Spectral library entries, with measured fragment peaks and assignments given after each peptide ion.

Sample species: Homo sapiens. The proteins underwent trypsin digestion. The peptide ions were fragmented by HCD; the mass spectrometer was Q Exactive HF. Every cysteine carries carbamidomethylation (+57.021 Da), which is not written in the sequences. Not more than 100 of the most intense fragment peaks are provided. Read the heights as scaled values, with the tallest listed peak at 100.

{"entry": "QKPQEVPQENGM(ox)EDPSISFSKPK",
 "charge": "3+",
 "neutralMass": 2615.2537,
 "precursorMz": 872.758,
 "mz_array": [181.0970,186.1238,214.1189,216.1345,226.0822,226.1187,226.1550,228.0979,234.1453,239.1505,240.1335,243.1093,244.1658,245.1247,287.0981,310.1758,355.1622,356.1579,358.1353,393.1759,412.1860,430.1934,447.2380,454.2298,457.2061,475.2875,495.7856,529.2629,677.3329,692.3727,693.3704,694.3823,710.3882,727.3765,747.4084,748.3959,765.8685,766.3683,792.8689,793.3719,799.4303,804.8580,808.3862,812.3605,814.3769,840.3802,841.3835,854.4952,857.3931,861.4114,863.4091,863.9012,864.4178,867.0838,893.5081,900.2778,901.4398,915.4320,917.3184,918.2997,921.9461,922.4340,938.1108,945.4372,953.9466,970.4528,976.4496,990.5627,1002.4717,1003.4756,1009.4808,1009.7996,1051.4556,1099.4968,1101.5442,1105.5991,1115.5043,1116.5100,1148.5724,1149.0546,1171.5681,1172.0493,1180.5687,1188.5632,1215.5785,1227.0752,1227.5730,1234.6354,1235.6196,1236.0797,1314.6411,1370.5758,1371.5684,1404.6381,1405.6495,1429.6926,1430.6637,1438.6836,1530.7257,1906.8953],
 "intensity_array": [24,36,24,11,12,17,8,22,17,46,36,43,30,20,10,11,30,38,17,10,9,22,9,34,11,10,22,17,11,24,58,20,15,13,11,10,15,19,18,31,8,8,9,10,12,9,11,55,10,8,10,17,21,16,9,8,11,14,25,10,11,18,20,12,38,12,25,100,12,16,10,11,10,10,9,20,16,44,8,9,11,17,27,26,36,9,16,18,14,13,11,9,9,13,16,12,13,8,21,12],
 "ion": ["","","","","","","y2-18","","","b2-18","b2-17","","y2","","","","internal PQE","","","","","","","internal PQEV","","","y9^2+","","","b6-18","b6-17","","b6","","","","","","","","","b14-18^2+","","","","","y15^2+","","","","","","","precursor-17^3+","y8","","","","","","y17-64^2+","","","y17-17^2+","y17^2+","","","y9","","y18^2+","","","","","","y10","","","","","y21-18^2+","y21-17^2+","y21^2+","","","b22-17^2+","b22-17^2+ 13C","y11","b11","y22-17^2+","","","","","","","","y13","","y17"]}
ID confidence: 0.99

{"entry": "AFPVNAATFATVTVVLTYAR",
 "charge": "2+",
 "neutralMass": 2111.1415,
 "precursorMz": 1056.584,
 "mz_array": [147.1134,158.0928,169.1337,175.1192,186.0875,187.1443,191.1187,197.1285,201.1228,214.1549,215.1391,219.1134,229.1304,246.1571,257.1252,311.1720,316.1666,340.1608,344.1975,354.2160,358.1730,382.2091,386.1686,408.2223,409.2210,415.2334,425.2461,436.2193,453.2467,484.2524,487.2313,499.2495,510.2685,512.2490,519.2539,524.2780,529.2772,536.2844,537.2719,554.2938,555.2889,572.3109,583.2852,600.3122,612.3243,623.3527,626.3260,654.3233,666.3251,671.3467,683.3492,701.3574,722.4206,754.3860,755.3782,772.4010,821.4899,838.4170,855.4377,872.4581,873.4582,901.4543,922.5365,938.5306,939.5133,943.5149,944.5019,947.5029,948.0171,954.5005,955.4929,958.4776,972.5010,1021.6055,1025.5405,1028.5652,1039.5198,1048.0298,1122.6547,1154.5944,1155.6239,1175.6738,1193.6918,1219.6497,1256.6586,1340.7612,1341.3936,1397.7776,1423.7959,1441.8096,1494.8297,1500.7729,1512.8486,1583.8817,1679.9067,1680.8898,1697.9308,1797.0046,1807.9597,1894.0497],
 "intensity_array": [4,4,32,17,7,4,12,24,6,5,4,11,4,4,11,46,17,5,5,4,4,40,5,5,7,5,7,9,26,6,3,6,13,9,4,5,8,13,6,9,7,3,10,15,4,19,4,5,3,6,11,6,19,7,10,10,12,3,4,4,4,5,48,9,7,5,4,3,5,4,5,3,5,28,4,13,6,5,67,4,5,4,82,3,5,75,4,4,6,100,11,4,83,33,4,6,48,8,4,6],
 "ion": ["","y1-17","internal PV-28","y1","internal NA","internal LT-28","a2","internal PV","internal TV","","internal LT","b2","y2-17","y2","internal NAA","internal PVN","b3","","internal FPV","","internal NAAT","internal PVNA","","","y3","b4","","","internal PVNAA","","","","y4","b5-17","","","b5","","","internal PVNAAT","","","b6-17","b6","","y5","","b7-17","","b7","","","y6","b8-18","b8-17","b8","y7","","","","","b9-18","y8","y18-18^2+","","","","","","","","","b10-18","y9","","","","","y10","","","y11-18","y11","","","y12","","","y13-18","y13","y14-18","","y14","y15","y16-18","y16-17","y16","y17","","y18"]}
ID confidence: 0.99

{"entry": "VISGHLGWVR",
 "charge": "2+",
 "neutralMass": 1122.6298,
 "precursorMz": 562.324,
 "mz_array": [84.0450,84.0813,86.0970,87.0563,88.0399,101.0716,102.0554,110.0716,112.0873,115.0870,120.0812,129.0661,129.1026,130.0864,136.0761,143.1184,147.1126,155.0821,158.0919,159.0920,173.1288,175.1192,183.1497,185.1650,195.0891,197.1293,199.0715,201.1239,203.1028,211.1443,213.1602,215.1396,218.1500,229.1196,240.1358,244.1665,251.1508,258.0548,264.1099,272.1732,274.1886,275.0796,282.1205,298.0975,298.1350,303.3961,308.1712,315.0751,338.1873,367.2087,384.2197,395.2090,398.3860,411.1797,412.7302,418.2060,428.2507,447.2436,456.2467,461.2502,466.2777,479.2634,488.6828,494.2710,496.2679,501.2780,508.2821,512.7894,517.2885,524.2531,552.7271,553.3162,553.8098,583.3071,592.3534,600.3455,607.3494,624.3661,630.3723,631.3661,638.3086,683.3560,702.3850,713.4269,714.4153,720.3892,731.3915,732.3876,733.3975,737.3696,751.4010,767.4286,773.4260,824.4538,826.5083,893.4567,894.4625,911.4851,912.2988,1024.5663],
 "intensity_array": [14,18,76,4,3,10,6,28,3,3,15,2,24,5,10,3,10,2,2,3,5,17,5,65,3,3,4,5,3,3,15,5,3,3,3,5,5,6,2,3,2,2,10,5,2,5,3,3,2,3,16,9,2,4,6,2,5,4,30,4,4,3,3,6,2,3,2,15,35,2,2,3,3,7,2,6,3,2,28,5,4,2,3,7,3,3,2,3,3,3,2,8,2,14,3,3,5,100,3,3],
 "ion": ["","","L/I immonium","","","","","H immonium","R-17 immonium","","","","","","","","","","y1-17","W immonium","internal IS-28","y1","","a2","internal GH","","","internal IS","","","b2","","","","","","internal HL","","internal SGH-18","","y2","","internal SGH","","","","internal GHL","","","","y6^2+","","","","y7^2+","","","y8-18^2+","y8^2+","","a5","","","b5","","","","y9^2+","y4","","","precursor-18^2+","precursor-17^2+","","","","","","y5","","","","","","","","","","","","","y6","","y7","","","y8-17","y8","","y9"]}
ID confidence: 0.99